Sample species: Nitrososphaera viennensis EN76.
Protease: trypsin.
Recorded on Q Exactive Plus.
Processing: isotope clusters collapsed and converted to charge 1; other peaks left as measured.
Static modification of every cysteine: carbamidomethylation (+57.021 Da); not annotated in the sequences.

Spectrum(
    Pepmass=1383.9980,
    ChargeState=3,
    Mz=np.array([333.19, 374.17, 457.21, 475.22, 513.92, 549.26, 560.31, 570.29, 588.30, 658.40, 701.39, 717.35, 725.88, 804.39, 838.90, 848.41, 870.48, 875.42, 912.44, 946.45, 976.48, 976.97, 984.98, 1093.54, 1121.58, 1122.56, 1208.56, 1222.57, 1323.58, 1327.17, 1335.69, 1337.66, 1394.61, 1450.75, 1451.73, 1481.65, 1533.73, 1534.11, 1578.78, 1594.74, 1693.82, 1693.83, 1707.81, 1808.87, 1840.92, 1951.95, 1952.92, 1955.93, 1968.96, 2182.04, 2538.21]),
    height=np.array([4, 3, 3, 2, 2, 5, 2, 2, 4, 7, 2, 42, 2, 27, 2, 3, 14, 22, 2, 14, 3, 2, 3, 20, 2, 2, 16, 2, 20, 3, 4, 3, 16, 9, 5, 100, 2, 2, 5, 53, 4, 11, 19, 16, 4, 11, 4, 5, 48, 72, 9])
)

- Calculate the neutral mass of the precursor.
  The expression (m/z − 1.00728) × 3 evaluates to 4148.972 Da.

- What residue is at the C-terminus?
  Arginine [R].

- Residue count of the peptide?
  The peptide is 37 residues long.

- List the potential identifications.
  QIFIRPDNHSELQDFQPEFTLISADDFAASPASEGTR
Match confidence: confident, 98%

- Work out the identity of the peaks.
  y3 (333.19) | y5 (549.26) | y7 (717.35) | y8 (804.39) | y9 (875.42) | y10 (946.45) | y11 (1093.54) | y12 (1208.56) | y13 (1323.58) | y14 (1394.61) | y15 (1481.65) | y16 (1594.74) | y17 (1707.81) | y18 (1808.87) | y19 (1955.93) | y21 (2182.04) | b5 (658.40) | b7 (870.48) | b9 (1121.58) | b11 (1337.66) | b12 (1450.75) | b12^2 (725.88) | b13 (1578.78) | b14 (1693.83) | b15 (1840.92) | b16 (1968.96) | b16^2 (984.98) | b14-NH3^2 (838.90) | b15-NH3^2 (912.44) | b16-NH3 (1951.95) | b16-NH3^2 (976.48) | b21-H2O (2538.21) | internal-PEF (374.17) | internal-PEFT (475.22) | internal-PEFTL (588.30) | internal-PEFTLI (701.39)

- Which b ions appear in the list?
  b5, b7, b9, b11, b12, b13, b14, b15 and b16.